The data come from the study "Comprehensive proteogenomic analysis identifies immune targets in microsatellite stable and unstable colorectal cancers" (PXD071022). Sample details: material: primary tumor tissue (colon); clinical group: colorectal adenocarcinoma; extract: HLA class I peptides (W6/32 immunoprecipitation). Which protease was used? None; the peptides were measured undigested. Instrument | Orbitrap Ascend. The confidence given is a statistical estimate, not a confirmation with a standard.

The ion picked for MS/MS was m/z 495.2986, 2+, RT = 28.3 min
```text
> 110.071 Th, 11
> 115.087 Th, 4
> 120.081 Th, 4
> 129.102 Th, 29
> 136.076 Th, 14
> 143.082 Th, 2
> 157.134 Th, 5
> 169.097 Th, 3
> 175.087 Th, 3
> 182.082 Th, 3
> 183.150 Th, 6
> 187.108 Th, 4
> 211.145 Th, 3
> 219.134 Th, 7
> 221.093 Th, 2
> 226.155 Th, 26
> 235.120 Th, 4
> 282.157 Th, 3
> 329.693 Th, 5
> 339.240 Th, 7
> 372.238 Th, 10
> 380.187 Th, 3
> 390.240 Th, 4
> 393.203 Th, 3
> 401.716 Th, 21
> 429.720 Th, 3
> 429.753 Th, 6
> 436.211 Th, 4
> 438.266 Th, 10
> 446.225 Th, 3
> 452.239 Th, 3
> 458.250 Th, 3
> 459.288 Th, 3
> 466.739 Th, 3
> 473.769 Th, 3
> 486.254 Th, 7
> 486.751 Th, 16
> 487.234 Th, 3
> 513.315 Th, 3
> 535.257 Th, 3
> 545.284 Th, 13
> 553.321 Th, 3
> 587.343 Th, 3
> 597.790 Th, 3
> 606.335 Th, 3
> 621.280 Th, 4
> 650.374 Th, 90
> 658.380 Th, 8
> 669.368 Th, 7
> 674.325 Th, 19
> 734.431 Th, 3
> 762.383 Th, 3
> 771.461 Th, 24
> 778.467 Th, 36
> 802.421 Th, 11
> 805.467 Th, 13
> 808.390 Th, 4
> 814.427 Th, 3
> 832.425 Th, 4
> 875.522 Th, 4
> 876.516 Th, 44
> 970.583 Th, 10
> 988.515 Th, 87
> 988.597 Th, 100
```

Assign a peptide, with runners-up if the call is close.
IAAKHHISI [0.99]

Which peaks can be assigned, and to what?
219.13 y2 | 606.34 y5 | 734.43 y6 | 805.47 y7 | 876.52 y8 | 658.38 b6 | 329.69 b6^2 | 771.46 b7 | 429.75 b8^2 | 157.13 a2 | 110.07 H immonium